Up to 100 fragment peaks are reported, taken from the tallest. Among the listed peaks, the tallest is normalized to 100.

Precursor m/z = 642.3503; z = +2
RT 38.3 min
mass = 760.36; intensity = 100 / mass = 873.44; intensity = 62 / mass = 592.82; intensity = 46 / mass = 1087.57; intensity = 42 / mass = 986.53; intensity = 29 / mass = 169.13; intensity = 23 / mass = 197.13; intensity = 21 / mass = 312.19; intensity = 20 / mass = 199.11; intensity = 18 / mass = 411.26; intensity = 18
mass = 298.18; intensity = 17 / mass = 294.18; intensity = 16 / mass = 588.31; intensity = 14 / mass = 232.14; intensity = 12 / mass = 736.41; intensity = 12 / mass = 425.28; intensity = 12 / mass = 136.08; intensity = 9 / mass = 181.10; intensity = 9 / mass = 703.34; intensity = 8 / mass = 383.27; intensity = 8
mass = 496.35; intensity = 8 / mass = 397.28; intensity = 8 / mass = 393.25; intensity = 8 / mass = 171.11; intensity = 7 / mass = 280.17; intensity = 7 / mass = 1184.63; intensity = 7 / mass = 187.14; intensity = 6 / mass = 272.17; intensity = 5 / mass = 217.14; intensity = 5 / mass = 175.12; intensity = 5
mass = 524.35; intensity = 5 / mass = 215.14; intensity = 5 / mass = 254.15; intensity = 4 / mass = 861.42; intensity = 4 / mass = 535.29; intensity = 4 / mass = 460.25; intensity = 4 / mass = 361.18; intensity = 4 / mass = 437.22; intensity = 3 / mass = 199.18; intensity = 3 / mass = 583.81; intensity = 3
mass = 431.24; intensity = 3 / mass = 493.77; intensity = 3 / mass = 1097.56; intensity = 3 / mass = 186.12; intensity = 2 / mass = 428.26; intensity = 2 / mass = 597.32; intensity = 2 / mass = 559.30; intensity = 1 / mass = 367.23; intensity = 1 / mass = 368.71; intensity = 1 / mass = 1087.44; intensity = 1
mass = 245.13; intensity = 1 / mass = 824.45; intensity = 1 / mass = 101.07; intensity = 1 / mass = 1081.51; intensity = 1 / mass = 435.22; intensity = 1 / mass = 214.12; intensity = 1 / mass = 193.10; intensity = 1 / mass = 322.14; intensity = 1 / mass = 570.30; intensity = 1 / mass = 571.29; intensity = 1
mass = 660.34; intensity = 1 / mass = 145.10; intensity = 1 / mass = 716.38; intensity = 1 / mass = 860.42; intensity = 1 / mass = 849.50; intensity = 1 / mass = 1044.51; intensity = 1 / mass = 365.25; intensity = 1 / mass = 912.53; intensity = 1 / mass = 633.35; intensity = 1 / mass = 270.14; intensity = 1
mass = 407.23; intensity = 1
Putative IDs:
1. VPTLIGDQVEGR (99%)
PTMs: none | Elemental formula: C55H94N16O19 | Calculated mass: 1282.6881 Da | Precursor mass error: -1.6 ppm | Intensity explained: 87% | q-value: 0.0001 | Protein's organism: Synechocystis sp. | Neutral mass: 1282.686 Da
Explained peaks: y7 = 760.36; y8 = 873.44; y11^2+ = 592.82; y10 = 1087.57; y9 = 986.53; a2 = 169.13; b2 = 197.13; int PTL = 312.19; int PT = 199.11; b4 = 411.26; b3 = 298.18; int PTL-H2O = 294.18; y5 = 588.31; y2 = 232.14; int PTLI = 425.28; int PT-H2O = 181.10; y6 = 703.34; a4 = 383.27; a5 = 496.35; b4-H2O = 393.25; int IG = 171.11; b3-H2O = 280.17; y11 = 1184.63; int TL-CO = 187.14; y1 = 175.12; b5 = 524.35; int TL = 215.14; y10-H2O^2+ = 535.29; y4 = 460.25; y3 = 361.18; y8^2+ = 437.22; y11-H2O^2+ = 583.81; y9^2+ = 493.77; int PTLIGD = 597.32; b8 = 824.45; immonium Q = 101.07; y5-H2O = 570.30; y5-NH3 = 571.29; p-H2O^2+ = 633.35

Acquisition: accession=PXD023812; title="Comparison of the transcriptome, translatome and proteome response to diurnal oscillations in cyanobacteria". Sample species: Synechocystis sp. PCC 6803 substr. GT-I. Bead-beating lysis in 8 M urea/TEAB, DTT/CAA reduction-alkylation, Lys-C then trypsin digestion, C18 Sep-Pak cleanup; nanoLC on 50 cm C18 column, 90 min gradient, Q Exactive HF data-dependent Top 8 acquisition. The digest was prepared with trypsin. Spectra were recorded on Q Exactive HF using HCD fragmentation.